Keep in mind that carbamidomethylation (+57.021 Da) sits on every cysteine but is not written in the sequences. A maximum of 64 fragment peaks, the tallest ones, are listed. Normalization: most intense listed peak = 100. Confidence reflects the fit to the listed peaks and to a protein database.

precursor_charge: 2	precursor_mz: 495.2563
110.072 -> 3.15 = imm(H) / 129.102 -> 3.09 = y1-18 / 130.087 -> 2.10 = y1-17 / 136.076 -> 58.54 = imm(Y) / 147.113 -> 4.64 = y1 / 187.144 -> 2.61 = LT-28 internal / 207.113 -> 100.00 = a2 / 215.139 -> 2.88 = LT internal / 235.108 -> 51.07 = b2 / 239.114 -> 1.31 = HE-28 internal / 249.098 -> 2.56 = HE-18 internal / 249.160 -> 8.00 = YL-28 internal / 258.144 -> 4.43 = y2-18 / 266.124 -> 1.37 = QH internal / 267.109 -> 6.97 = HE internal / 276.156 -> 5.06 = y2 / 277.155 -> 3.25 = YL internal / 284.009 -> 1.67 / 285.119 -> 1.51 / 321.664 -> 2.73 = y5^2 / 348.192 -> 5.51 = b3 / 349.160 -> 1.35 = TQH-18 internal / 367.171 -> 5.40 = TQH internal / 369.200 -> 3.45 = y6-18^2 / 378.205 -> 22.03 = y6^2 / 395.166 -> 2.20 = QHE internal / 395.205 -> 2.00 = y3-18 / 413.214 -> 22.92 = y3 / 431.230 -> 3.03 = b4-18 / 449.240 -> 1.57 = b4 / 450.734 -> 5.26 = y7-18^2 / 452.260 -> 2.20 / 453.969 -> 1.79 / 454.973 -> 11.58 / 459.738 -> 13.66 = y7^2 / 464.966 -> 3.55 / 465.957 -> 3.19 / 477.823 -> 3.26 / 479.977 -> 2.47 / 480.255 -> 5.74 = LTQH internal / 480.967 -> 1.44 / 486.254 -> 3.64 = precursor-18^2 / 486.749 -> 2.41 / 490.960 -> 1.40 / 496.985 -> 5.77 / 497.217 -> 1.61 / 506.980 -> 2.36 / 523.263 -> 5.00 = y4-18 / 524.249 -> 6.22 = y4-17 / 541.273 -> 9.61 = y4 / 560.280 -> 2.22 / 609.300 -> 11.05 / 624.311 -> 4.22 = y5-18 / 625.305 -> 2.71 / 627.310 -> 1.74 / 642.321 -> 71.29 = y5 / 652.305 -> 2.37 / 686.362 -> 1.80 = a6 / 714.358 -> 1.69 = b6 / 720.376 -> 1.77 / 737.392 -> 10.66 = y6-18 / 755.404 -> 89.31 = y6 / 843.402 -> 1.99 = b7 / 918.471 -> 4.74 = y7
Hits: {"AYLTQHEK": "99%"}
Monoisotopic mass: 988.4978 Da
Precursor mass error: +0.3 ppm
Backbone bonds with an ion: 7 of 7
From protein: Zinc finger protein 571 (ZNF571, Q7Z3V5)
Residues: 460-467
Protein's organism: Homo sapiens
Measured neutral mass: 988.498 Da

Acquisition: Taxonomy: Homo sapiens. Precursors were fragmented using HCD.